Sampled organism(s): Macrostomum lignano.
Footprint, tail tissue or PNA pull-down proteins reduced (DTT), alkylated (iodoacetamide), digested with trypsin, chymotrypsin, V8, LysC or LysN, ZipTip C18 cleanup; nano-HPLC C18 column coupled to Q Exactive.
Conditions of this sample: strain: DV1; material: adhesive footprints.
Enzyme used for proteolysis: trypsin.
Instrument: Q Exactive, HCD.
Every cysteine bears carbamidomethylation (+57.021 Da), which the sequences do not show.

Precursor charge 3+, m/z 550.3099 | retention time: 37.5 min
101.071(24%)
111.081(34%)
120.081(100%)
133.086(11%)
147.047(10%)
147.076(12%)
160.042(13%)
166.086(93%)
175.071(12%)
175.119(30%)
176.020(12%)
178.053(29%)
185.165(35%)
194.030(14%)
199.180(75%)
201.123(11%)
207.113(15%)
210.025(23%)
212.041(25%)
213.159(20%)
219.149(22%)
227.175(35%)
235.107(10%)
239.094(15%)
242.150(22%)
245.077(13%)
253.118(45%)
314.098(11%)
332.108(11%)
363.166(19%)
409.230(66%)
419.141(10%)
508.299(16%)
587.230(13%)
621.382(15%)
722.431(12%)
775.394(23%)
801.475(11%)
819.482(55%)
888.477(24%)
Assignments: 101.071 (imm. Q); 120.081 (imm. F); 175.119 (y1); 199.180 (a2); 227.175 (b2); 409.230 (y3); 508.299 (y4); 621.382 (y5); 722.431 (y6); 801.475 (y7-H2O); 819.482 (y7)
Best match: LLFVDNQPTLVPHR (confidence 99%)
Chemical formula: C76H121N21O20
Calculated monoisotopic mass: 1647.9097 Da
Mass error: -1.1 ppm
Cleavages seen: 7 of 13
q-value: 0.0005
Species: Macrostomum lignano
Order not fixed by the main ion series: F3-Q7, P12-H13